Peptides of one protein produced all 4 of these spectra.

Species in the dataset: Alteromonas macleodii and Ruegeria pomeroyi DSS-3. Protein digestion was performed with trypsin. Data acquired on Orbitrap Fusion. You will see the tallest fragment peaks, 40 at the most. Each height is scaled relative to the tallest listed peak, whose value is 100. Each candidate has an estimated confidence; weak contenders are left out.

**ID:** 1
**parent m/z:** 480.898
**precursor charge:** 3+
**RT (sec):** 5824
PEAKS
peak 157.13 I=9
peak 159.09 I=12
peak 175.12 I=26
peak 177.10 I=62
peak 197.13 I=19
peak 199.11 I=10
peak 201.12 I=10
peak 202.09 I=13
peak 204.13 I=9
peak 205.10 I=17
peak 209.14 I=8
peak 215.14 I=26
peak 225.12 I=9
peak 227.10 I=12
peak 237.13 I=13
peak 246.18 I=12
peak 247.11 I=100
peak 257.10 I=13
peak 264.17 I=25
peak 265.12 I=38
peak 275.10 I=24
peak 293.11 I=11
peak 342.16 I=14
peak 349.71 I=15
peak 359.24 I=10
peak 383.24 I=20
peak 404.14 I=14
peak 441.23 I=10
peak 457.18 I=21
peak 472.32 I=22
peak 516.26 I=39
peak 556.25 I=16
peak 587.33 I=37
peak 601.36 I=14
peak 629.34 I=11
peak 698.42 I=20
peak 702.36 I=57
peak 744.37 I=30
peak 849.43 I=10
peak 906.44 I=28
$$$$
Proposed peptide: EYELGFDGFHVK (99%)
Peak annotations:
- y2, 246.18
- a2, 265.12
- b2-H2O, 275.10
- b2, 293.11
- int GFH, 342.16
- y3, 383.24
- b3-H2O, 404.14
- int GFHV, 441.23
- int DGFH, 457.18
- y5, 587.33
- y6, 702.36
- y7, 849.43
- y8, 906.44

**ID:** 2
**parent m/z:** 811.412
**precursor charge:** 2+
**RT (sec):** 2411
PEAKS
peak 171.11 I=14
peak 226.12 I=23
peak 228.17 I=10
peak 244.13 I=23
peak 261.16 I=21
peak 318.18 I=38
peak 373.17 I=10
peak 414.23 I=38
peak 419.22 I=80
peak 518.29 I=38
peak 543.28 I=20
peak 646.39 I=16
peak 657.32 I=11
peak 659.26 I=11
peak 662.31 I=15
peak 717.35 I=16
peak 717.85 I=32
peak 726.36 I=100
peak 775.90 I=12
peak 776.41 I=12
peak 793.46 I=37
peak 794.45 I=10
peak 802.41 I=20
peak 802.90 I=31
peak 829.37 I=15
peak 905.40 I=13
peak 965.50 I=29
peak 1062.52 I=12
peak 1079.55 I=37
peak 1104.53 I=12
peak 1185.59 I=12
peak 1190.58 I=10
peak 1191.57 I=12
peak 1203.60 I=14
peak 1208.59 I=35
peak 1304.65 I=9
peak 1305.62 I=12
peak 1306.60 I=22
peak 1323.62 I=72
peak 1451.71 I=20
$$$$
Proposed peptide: AVKDENGDFKVTGNK (99%)
Peak annotations:
- b2, 171.11
- int VK, 228.17
- y2-NH3, 244.13
- y2, 261.16
- y3, 318.18
- int KDE, 373.17
- b4, 414.23
- y4, 419.22
- y5, 518.29
- b5, 543.28
- y6, 646.39
- b6, 657.32
- y12 2+, 662.31
- y13-H2O 2+, 717.35
- y13-NH3 2+, 717.85
- y13 2+, 726.36
- y14 2+, 775.90
- y7, 793.46
- parent-H2O 2+, 802.41
- parent-NH3 2+, 802.90
- b8, 829.37
- y9, 965.50
- y10-NH3, 1062.52
- y10, 1079.55
- b10, 1104.53
- b11-H2O, 1185.59
- y11-H2O, 1190.58
- y11-NH3, 1191.57
- b11, 1203.60
- y11, 1208.59
- b12, 1304.65
- y12-NH3, 1306.60
- y12, 1323.62
- y13, 1451.71

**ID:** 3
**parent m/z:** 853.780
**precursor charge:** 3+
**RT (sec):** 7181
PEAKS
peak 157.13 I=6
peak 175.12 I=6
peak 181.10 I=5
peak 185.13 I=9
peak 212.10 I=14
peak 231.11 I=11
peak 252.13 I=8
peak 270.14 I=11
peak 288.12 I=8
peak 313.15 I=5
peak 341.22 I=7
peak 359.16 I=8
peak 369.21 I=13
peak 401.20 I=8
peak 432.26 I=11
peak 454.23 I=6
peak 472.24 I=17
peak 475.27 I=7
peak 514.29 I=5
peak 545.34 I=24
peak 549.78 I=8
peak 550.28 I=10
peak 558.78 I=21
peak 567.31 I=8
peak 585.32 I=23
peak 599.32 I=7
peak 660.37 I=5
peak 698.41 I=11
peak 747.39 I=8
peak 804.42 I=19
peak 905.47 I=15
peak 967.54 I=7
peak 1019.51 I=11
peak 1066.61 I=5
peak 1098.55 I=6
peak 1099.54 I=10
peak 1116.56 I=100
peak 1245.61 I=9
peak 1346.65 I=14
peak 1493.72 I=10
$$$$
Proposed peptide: IASAEILPTAVFTEPNTGSDLGSLR (99%)
Peak annotations:
- a2, 157.13
- y1, 175.12
- b2, 185.13
- int PN, 212.10
- int PTA-H2O, 252.13
- int PTA, 270.14
- int SAE, 288.12
- int PNT, 313.15
- int ASAE, 359.16
- int PTAV, 369.21
- int SAEI, 401.20
- y4, 432.26
- b5-H2O, 454.23
- b5, 472.24
- y5, 545.34
- y11-H2O 2+, 549.78
- y11-NH3 2+, 550.28
- y11 2+, 558.78
- b6-H2O, 567.31
- b6, 585.32
- y6, 660.37
- b7, 698.41
- y7, 747.39
- y8, 804.42
- y9, 905.47
- b10, 967.54
- y10, 1019.51
- b11, 1066.61
- y11-H2O, 1098.55
- y11-NH3, 1099.54
- y11, 1116.56
- y12, 1245.61
- y13, 1346.65
- y14, 1493.72

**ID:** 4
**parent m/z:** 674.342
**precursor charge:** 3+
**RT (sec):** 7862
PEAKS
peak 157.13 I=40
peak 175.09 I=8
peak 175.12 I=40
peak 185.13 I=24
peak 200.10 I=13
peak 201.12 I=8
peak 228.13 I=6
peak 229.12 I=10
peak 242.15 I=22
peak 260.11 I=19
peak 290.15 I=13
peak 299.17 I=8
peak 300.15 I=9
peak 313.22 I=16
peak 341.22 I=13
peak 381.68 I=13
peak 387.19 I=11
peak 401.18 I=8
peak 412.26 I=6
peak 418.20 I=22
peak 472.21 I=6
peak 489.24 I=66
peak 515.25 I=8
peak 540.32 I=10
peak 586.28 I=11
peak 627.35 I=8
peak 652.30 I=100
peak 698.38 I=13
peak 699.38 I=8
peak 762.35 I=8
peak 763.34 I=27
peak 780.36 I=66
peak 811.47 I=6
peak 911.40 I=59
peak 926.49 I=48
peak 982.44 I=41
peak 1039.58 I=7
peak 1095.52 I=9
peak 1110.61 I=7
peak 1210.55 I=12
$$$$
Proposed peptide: AIGVAQSALDIAMQYAQDR (99%)
Peak annotations:
- a2, 157.13
- y1, 175.12
- b2, 185.13
- int AQ, 200.10
- int LD-CO, 201.12
- int GVA, 228.13
- int LD, 229.12
- b3, 242.15
- int MQ, 260.11
- y2, 290.15
- int VAQ, 299.17
- int ALD, 300.15
- a4, 313.22
- b4, 341.22
- y6-H2O 2+, 381.68
- int SALD, 387.19
- y3-NH3, 401.18
- b5, 412.26
- y3, 418.20
- y4-NH3, 472.21
- y4, 489.24
- b6, 540.32
- b7, 627.35
- y5, 652.30
- b8, 698.38
- y6-H2O, 762.35
- y6-NH3, 763.34
- y6, 780.36
- b9, 811.47
- y7, 911.40
- b10, 926.49
- y8, 982.44
- b11, 1039.58
- y9, 1095.52
- b12, 1110.61
- y10, 1210.55

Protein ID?
Isobutyryl-CoA dehydrogenase (SPO0693, Q5LVK7, Ruegeria pomeroyi).

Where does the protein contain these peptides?
IASAEILPTAVFTEPNTGSDLGSLR (288-312), AVKDENGDFKVTGNK (315-329), EYELGFDGFHVK (393-404), AIGVAQSALDIAMQYAQDR (435-453).

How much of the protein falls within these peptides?
71 of 564 amino acid residues (13%).